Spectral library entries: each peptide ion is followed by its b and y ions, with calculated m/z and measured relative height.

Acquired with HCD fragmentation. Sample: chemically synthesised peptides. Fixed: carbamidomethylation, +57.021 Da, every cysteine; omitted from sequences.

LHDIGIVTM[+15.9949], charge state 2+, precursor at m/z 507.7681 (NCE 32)
166.0532:100 [y1] 240.1343:17 [b4^2] 251.1503:18 [b2] 267.1009:57 [y2] 366.1693:24 [y3] 366.1772:24 [b3]
479.2534:6 [y4] 479.2613:6 [b4] 536.2748:27 [y5] 536.2827:27 [b5] 649.3589:34 [y6] 649.3668:34 [b6]
748.4352:15 [b7] 849.4828:4 [b8]

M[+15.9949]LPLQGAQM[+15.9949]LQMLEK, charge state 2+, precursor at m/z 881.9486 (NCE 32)
147.1128:39 [y1] 261.1267:45 [b2] 276.1554:30 [y2] 358.1795:29 [b3] 389.2395:39 [y3] 471.2636:12 [b4]
520.2800:42 [y4] 646.8205:18 [y11^2] 648.3385:20 [y5] 656.3436:11 [b6] 751.8889:100 [y13^2] 761.4226:21 [y6]
855.4393:8 [b8] 908.4580:19 [y7] 1036.5166:18 [y8] 1107.5537:12 [y9] 1115.5587:9 [b10] 1164.5752:74 [y10]
1292.6337:39 [y11] 1405.7178:12 [y12] 1502.7705:45 [y13]

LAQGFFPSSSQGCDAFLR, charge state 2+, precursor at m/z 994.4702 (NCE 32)
175.1190:7 [y1] 185.1284:5 [b2] 288.2030:3 [y2] 313.1870:5 [b3] 370.2085:5 [b4] 435.2714:3 [y3]
506.3085:21 [y4] 517.2769:5 [b5] 621.3355:3 [y5] 662.8011:12 [y12^2] 664.3453:2 [b6] 736.3354:6 [y13^2]
781.3661:2 [y6] 838.3803:10 [y15^2] 838.3876:10 [y7] 966.4462:5 [y8] 1053.4781:9 [y9] 1140.5103:8 [y10]
1227.5422:10 [y11] 1324.5950:100 [y12] 1471.6635:26 [y13] 1618.7318:4 [y14] 1675.7533:6 [y15]

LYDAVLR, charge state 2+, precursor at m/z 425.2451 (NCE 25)
175.1190:4 [y1] 277.1547:11 [b2] 287.1714:1 [y5^2] 288.2030:3 [y2] 368.7030:1 [y6^2] 387.2714:5 [y3]
392.1816:4 [b3] 458.3085:19 [y4] 463.2187:1 [b4] 562.2871:1 [b5] 573.3355:100 [y5] 736.3988:29 [y6]

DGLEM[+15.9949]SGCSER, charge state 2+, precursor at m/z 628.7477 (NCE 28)
173.0557:7 [b2] 175.1190:12 [y1] 286.1397:46 [b3] 304.1616:8 [y2] 391.1936:22 [y3] 415.1823:21 [b4]
421.6602:9 [y7^2] 486.1815:24 [y8^2] 542.7235:19 [y9^2] 551.2242:14 [y4] 562.2177:12 [b5] 571.2343:3 [y10^2]
608.2457:51 [y5] 649.2498:5 [b6] 695.2777:100 [y6] 706.2712:1 [b7] 842.3131:90 [y7] 866.3019:1 [b8]
953.3339:16 [b9] 971.3557:72 [y8] 1082.3765:1 [b10] 1084.4398:1 [y9]

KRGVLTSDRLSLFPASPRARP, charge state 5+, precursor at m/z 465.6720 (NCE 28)
116.0706:3 [y1] 277.6923:8 [b5^2] 284.4997:14 [y8^3] 328.2161:2 [b6^2] 333.5225:3 [y9^3] 376.2279:2 [b10^3]
377.7196:8 [y7^2] 405.2386:3 [b11^3] 426.2459:98 [y8^2] 441.2932:4 [b4] 442.9333:2 [b12^3] 489.9563:5 [y13^3]
499.7802:12 [y9^2] 528.2986:10 [y14^3] 554.3773:2 [b5] 556.3222:2 [y10^2] 557.3093:62 [y15^3] 590.9918:100 [y16^3]
599.8382:5 [y11^2] 607.3542:5 [b11^2] 609.3476:2 [b17^3] 628.6865:8 [y17^3] 656.3802:9 [y12^2] 663.8962:21 [b12^2]
737.4304:3 [b13^2]

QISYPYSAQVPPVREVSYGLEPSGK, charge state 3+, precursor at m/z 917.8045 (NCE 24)
147.1128:1 [y1] 242.1499:21 [b2] 329.1819:8 [b3] 388.2191:19 [y4] 492.2453:4 [b4] 517.2617:3 [y5]
661.3409:2 [y12^2] 687.3672:3 [y7] 759.4016:2 [y14^2] 807.9279:41 [y15^2] 857.4622:7 [y16^2] 921.4915:5 [y17^2]
937.4625:5 [y9] 957.0100:10 [y18^2] 1000.5260:18 [y19^2] 1036.5310:2 [y10] 1082.0576:9 [y20^2] 1130.5841:100 [y21^2]
1137.5575:3 [b10] 1212.1157:13 [y22^2] 1255.6317:53 [y23^2] 1312.1737:2 [y24^2] 1614.8486:6 [y15]

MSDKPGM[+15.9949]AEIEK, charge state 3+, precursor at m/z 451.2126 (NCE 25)
147.1128:3 [y1] 219.0798:3 [b2] 276.1554:1 [y2] 389.2395:2 [y3] 445.7180:5 [y8^2] 482.1992:1 [b9^2]
509.7655:10 [y9^2] 518.2820:1 [y4] 567.2790:16 [y10^2] 589.3192:2 [y5] 610.7950:100 [y11^2] 736.3546:1 [y6]
793.3760:1 [y7] 890.4288:21 [y8] 1076.4751:1 [b10]

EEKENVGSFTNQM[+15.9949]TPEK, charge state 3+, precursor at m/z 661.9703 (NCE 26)
147.1128:22 [y1] 259.0925:7 [b2] 276.1554:7 [y2] 311.1493:1 [y5^2] 315.6401:2 [b5^2] 365.1743:4 [b6^2]
373.2082:92 [y3] 375.1786:11 [y6^2] 387.1874:2 [b3] 393.6851:4 [b7^2] 432.2000:25 [y7^2] 437.2010:10 [b8^2]
474.2558:30 [y4] 482.7238:46 [y8^2] 510.7353:7 [b9^2] 516.2300:6 [b4] 556.2581:27 [y9^2] 561.2591:14 [b10^2]
599.7740:9 [y10^2] 618.2806:7 [b11^2] 621.2913:53 [y5] 628.2848:10 [y11^2] 630.2729:15 [b5] 677.8190:4 [y12^2]
682.3099:9 [b12^2] 729.3414:20 [b6] 749.3498:53 [y6] 755.8276:4 [b13^2] 786.3629:12 [b7] 806.3514:7 [b14^2]
863.3928:100 [y7] 863.4092:100 [y15^2] 873.3948:28 [b8] 919.3991:3 [b16^2] 964.4404:72 [y8] 1020.4633:13 [b9]
1111.5088:12 [y9] 1121.5110:4 [b10] 1198.5409:5 [y10] 1235.5538:2 [b11] 1255.5624:6 [y11]

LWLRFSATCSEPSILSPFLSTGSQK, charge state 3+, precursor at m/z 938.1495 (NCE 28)
300.1707:8 [b2] 419.2249:9 [y4] 482.7585:17 [y9^2] 520.2725:6 [y5] 607.3046:25 [y6] 611.8055:8 [b10^2]
676.3268:11 [b11^2] 720.3887:11 [y7] 731.4010:21 [y14^2] 867.4570:9 [y8] 964.5098:100 [y9] 975.5411:17 [b8]
1051.5419:81 [y10] 1135.5717:16 [b9] 1164.6259:60 [y11] 1222.6038:8 [b10] 1277.7100:6 [y12] 1351.6464:88 [b11]
1364.7421:12 [y13] 1461.7948:27 [y14] 1648.8152:7 [b14]

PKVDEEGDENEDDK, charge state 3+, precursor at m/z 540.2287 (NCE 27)
147.1128:13 [y1] 220.6288:7 [b4^2] 226.1550:18 [b2] 253.6083:1 [y4^2] 262.1397:49 [y2] 285.1501:5 [b5^2]
310.6297:9 [y5^2] 325.2234:8 [b3] 349.6714:49 [b6^2] 375.1510:8 [y6^2] 377.1667:33 [y3] 378.1821:17 [b7^2]
432.6645:12 [y7^2] 435.6956:89 [b8^2] 440.2504:27 [b4] 461.1752:15 [y8^2] 500.2169:34 [b9^2] 506.2093:40 [y4]
525.6965:3 [y9^2] 557.2384:16 [b10^2] 569.2930:22 [b5] 590.2178:2 [y10^2] 620.2522:100 [y5] 621.7596:10 [b11^2]
679.2731:21 [b12^2] 697.2655:3 [y12^2] 698.3356:34 [b6] 736.7866:11 [b13^2] 749.2948:61 [y6] 755.3570:18 [b7]
761.3130:8 [y13^2] 864.3218:33 [y7] 870.3840:30 [b8] 921.3432:64 [y8] 999.4266:11 [b9] 1050.3859:4 [y9]
1113.4695:1 [b10] 1179.4283:1 [y10]

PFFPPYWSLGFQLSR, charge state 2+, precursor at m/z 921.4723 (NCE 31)
175.1190:2 [y1] 245.1284:45 [b2] 262.1510:2 [y2] 375.2350:1 [y3] 392.1969:9 [b3] 489.2496:5 [b4]
503.2936:1 [y4] 650.3621:1 [y5] 677.3511:6 [y11^2] 707.3835:9 [y6] 725.8775:100 [y12^2] 749.3657:2 [b6]
799.4117:2 [y13^2] 820.4676:5 [y7] 907.4996:16 [y8] 935.4450:1 [b7] 1093.5789:14 [y9] 1256.6422:6 [y10]
1353.6949:25 [y11] 1450.7478:31 [y12] 1597.8162:4 [y13]

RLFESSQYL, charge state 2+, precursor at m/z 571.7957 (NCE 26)
132.1019:11 [y1] 295.1652:31 [y2] 360.6874:2 [b6^2] 417.2609:2 [b3] 424.7167:2 [b7^2] 506.2484:8 [b8^2]
546.3035:8 [b4] 633.3355:9 [b5] 720.3675:10 [b6] 848.4261:100 [b7] 1011.4894:27 [b8]